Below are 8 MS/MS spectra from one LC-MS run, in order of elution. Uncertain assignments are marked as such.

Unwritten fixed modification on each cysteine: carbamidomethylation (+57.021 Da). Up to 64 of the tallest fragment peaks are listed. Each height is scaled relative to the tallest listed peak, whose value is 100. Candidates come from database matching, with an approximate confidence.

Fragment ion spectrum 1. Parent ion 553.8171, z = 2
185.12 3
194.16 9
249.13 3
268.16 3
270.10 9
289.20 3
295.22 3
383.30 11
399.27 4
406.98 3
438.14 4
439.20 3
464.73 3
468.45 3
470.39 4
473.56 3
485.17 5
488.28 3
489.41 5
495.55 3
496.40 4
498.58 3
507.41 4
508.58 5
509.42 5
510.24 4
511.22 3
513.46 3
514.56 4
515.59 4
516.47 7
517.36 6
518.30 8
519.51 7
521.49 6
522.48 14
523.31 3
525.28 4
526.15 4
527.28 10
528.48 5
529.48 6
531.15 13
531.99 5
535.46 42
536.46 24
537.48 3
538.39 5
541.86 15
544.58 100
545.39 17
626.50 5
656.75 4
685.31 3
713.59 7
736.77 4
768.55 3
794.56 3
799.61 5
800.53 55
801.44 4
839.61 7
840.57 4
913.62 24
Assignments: -
Sequence: unassigned

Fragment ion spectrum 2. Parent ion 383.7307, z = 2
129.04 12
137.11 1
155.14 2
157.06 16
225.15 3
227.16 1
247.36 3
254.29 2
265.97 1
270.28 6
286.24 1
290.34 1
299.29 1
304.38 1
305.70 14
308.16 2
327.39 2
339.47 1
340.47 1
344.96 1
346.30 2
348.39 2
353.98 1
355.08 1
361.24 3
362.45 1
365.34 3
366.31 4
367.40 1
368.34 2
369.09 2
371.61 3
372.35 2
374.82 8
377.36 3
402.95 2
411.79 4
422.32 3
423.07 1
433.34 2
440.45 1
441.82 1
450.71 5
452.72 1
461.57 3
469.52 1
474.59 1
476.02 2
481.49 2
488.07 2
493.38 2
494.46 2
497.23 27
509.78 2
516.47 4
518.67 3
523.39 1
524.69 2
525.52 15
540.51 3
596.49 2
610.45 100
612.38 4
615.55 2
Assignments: 129.04 is a2 | 155.14 is y1 | 157.06 is b2 | 270.28 is b3 | 305.70 is y5^2 | 365.34 is y3-NH3 | 374.82 is prec-H2O^2 | 497.23 is y4 | 610.45 is y5 | 612.38 is b6
Sequence: GVIDQVK(+8.01) (0.98)

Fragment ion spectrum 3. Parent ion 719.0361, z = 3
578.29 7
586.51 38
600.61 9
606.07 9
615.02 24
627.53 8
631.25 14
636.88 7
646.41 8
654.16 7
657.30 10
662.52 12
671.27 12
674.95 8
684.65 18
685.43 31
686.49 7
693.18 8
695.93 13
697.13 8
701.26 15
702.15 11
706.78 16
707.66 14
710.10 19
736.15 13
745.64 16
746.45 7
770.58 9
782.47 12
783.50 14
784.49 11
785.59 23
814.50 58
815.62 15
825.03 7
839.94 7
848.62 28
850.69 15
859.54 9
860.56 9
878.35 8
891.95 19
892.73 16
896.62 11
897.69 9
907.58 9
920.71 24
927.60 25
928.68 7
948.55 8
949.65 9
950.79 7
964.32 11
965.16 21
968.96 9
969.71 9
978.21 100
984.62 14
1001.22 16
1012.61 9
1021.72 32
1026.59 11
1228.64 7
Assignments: 586.51 is b12^2 or y5 | 615.02 is b13^2 | 662.52 is b14-H2O^2 | 685.43 is y6 | 686.49 is y6 isotope | 736.15 is b15^2 | 770.58 is y14^2 | 785.59 is b16^2 | 814.50 is y7 | 815.62 is y7 isotope | 848.62 is y16^2 | 891.95 is y17^2 | 920.71 is y18^2 | 927.60 is y8 | 928.68 is y8 isotope | 978.21 is y19^2 | 984.62 is y9 | 1001.22 is b20^2 | 1021.72 is y20^2 | 1228.64 is b13
Sequence: LSDGSGVAHFAEGIEVGQVFK(+8.01) (0.99)

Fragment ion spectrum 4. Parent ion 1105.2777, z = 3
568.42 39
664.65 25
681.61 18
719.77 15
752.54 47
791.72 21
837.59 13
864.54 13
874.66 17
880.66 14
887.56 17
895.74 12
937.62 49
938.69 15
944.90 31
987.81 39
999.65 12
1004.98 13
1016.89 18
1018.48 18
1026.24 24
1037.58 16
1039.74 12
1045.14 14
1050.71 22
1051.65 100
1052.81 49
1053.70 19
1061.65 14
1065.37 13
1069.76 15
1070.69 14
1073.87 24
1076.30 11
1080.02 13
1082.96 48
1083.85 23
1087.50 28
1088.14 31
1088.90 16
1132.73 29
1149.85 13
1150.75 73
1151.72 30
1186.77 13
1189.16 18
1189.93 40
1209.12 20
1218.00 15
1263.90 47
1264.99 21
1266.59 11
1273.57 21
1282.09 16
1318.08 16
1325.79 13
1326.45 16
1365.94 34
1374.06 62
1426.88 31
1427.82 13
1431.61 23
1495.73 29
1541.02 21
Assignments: 568.42 is y5 | 681.61 is y6 | 752.54 is y7 | 874.66 is b7 | 880.66 is y8 | 887.56 is b16^2 | 937.62 is y9 | 938.69 is y9 isotope | 944.90 is b17^2 | 987.81 is b8 | 1026.24 is b18^2 | 1051.65 is y10 | 1052.81 is y10 isotope | 1073.87 is b19-H2O^2 | 1082.96 is b19^2 | 1150.75 is y11 | 1151.72 is y11 isotope | 1186.77 is b10 | 1189.16 is b21^2 | 1218.00 is b22^2 | 1263.90 is y12 | 1264.99 is y12 isotope | 1282.09 is b23^2 | 1325.79 is y25^2 | 1374.06 is b25^2 | 1426.88 is y13 | 1427.82 is y13 isotope | 1495.73 is b27^2 | 1541.02 is b14-H2O or y14
Sequence: K(+8.01)K(+8.01)YDIPIIAQLTASNTNYLVNGQAINEGLK(+8.01) (0.99)

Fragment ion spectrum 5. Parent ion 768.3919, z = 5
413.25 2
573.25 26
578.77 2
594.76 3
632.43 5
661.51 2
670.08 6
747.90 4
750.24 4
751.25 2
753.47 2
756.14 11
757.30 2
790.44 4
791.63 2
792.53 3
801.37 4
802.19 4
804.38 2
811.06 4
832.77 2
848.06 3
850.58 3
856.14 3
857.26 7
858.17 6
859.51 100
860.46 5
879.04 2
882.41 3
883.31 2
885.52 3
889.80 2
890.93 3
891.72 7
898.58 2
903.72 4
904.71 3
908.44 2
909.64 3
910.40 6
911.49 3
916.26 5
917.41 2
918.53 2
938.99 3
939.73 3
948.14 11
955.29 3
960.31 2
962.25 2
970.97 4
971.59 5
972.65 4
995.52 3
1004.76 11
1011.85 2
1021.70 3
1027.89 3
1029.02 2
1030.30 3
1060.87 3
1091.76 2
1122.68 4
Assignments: 859.51 is y16^2 | 948.14 is b18^2 | 1004.76 is b19^2
Sequence: VTVDVGIAEAK(+8.01)PEDYDALLIPGGFSPDHLR(+10.01)GDTEGR(+10.01) (0.90)

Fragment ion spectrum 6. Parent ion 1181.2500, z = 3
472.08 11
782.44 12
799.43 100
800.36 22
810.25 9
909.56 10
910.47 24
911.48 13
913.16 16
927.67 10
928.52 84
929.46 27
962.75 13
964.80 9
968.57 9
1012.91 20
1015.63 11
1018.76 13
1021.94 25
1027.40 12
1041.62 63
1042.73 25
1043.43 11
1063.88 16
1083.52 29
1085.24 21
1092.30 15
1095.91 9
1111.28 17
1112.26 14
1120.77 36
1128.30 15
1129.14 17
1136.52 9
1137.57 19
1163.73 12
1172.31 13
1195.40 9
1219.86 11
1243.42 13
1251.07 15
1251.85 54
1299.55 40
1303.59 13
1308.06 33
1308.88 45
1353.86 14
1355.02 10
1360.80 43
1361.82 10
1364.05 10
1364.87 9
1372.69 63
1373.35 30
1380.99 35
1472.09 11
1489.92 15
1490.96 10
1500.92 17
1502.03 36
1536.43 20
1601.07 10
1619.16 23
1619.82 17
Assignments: 782.44 is b7 or y7-NH3 | 799.43 is y7 | 800.36 is y7 isotope | 910.47 is y8-H2O | 913.16 is b16^2 | 928.52 is y8 | 929.46 is y8 isotope | 962.75 is b17^2 | 1027.40 is b18^2 | 1041.62 is y9 | 1042.73 is y9 isotope | 1111.28 is b20-H2O^2 | 1251.07 is b22^2 | 1303.59 is y11 | 1308.06 is b23^2 | 1353.86 is b12 | 1355.02 is b12 isotope | 1360.80 is y12 | 1361.82 is y12 isotope | 1380.99 is y24^2 | 1489.92 is y26-H2O^2 or y13 | 1500.92 is b13 | 1601.07 is y28^2
Sequence: LLDFGVHPPTIYFPLNVEEGMMIEPTETESK(+8.01) (0.90)

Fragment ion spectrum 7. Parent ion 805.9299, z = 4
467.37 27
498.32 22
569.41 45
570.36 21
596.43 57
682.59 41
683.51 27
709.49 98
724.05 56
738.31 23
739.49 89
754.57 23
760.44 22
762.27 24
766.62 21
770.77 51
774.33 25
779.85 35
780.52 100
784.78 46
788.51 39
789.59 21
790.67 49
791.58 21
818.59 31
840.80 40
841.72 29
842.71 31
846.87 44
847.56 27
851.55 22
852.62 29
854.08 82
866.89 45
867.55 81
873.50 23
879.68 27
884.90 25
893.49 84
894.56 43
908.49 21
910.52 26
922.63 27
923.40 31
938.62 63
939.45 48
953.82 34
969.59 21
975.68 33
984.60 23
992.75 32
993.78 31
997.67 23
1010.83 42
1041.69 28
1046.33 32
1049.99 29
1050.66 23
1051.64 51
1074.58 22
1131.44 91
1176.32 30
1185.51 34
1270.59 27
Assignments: 498.32 is y4 | 569.41 is y5 | 570.36 is y5 isotope | 682.59 is y6 | 709.49 is b12^2 | 739.49 is y7 | 774.33 is y15^2 or b13^2 | 852.62 is y8 | 879.68 is b16-H2O^2 | 908.49 is a8 | 923.40 is y9 | 984.60 is b18-H2O^2 | 1049.99 is b19^2 | 1051.64 is y10 | 1185.51 is b22^2 | 1270.59 is b11 or b24^2
Sequence: YDATWADLPTK(+8.01)FEAGTPLIAQAIGLAEAIR(+10.01) (0.90)

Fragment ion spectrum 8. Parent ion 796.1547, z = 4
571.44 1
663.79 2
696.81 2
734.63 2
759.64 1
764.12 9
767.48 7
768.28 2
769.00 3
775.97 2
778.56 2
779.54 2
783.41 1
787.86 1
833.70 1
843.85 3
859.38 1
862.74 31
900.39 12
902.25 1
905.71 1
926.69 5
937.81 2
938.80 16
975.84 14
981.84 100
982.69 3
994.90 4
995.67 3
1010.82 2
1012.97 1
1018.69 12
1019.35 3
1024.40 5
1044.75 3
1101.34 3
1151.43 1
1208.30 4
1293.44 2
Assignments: -
Sequence: unknown

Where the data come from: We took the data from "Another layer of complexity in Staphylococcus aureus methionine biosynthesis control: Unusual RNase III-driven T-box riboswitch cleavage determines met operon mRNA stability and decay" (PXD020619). Taxon: Staphylococcus aureus subsp. aureus str. Newman. The study examines how a T-box riboswitch and RNase III/RNase J-mediated RNA decay control the methionine biosynthesis operon metICFE-mdh in Staphylococcus aureus. For proteomics, bacteria grown in chemically defined medium without methionine were given methionine and sampled over time, both for label-free protein quantification and for protein half-life determination by a SILAC-style heavy/light arginine and lysine medium switch. The peptides come from proteins digested with trypsin. Fragmentation mode: CID. Fragment masses are of low resolution, good to about 0.5 m/z.